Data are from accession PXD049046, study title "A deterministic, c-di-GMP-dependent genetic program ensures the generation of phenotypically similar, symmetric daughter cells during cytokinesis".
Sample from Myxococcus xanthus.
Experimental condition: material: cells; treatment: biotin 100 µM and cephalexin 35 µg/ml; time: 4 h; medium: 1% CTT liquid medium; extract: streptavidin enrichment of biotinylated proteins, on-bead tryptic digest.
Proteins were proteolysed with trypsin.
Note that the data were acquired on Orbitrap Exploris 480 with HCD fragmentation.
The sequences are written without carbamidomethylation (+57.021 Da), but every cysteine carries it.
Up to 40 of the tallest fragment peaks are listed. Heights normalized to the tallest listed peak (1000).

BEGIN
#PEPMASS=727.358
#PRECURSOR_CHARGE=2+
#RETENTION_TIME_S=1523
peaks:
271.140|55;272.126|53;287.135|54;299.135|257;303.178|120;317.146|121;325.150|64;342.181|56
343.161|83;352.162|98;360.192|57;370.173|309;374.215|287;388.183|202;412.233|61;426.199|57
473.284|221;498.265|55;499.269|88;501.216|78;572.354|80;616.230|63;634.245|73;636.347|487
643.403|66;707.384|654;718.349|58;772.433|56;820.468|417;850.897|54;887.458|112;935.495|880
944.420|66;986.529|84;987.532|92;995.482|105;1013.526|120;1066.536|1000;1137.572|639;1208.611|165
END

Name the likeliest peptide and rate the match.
{"TGSAAMDLAYVAAGR": "firm, 99%"}

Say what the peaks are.
287.135: int. GSAA, 299.135: b4-18, 303.178: y3, 317.146: b4, 370.173: b5-18, 374.215: y4, 388.183: b5, 473.284: y5, 501.216: b6-18, 634.245: b7, 636.347: y6, 707.384: y7, 718.349: prec-18^2, 820.468: y8, 935.495: y9, 1066.536: y10, 1137.572: y11, 1208.611: y12

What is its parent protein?
Inositol-1-monophosphatase (BHS09_09100, A0AAE6FY36), residues 187 to 201; number of other genes with the same peptide: 1.

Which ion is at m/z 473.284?
The m/z 473.284 peak is y5, meaning the last 5 residues (VAAGR), charge 1+.

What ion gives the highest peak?
You are looking at y10 at m/z 1066.536, which corresponds to the last 10 residues (MDLAYVAAGR), charge 1+.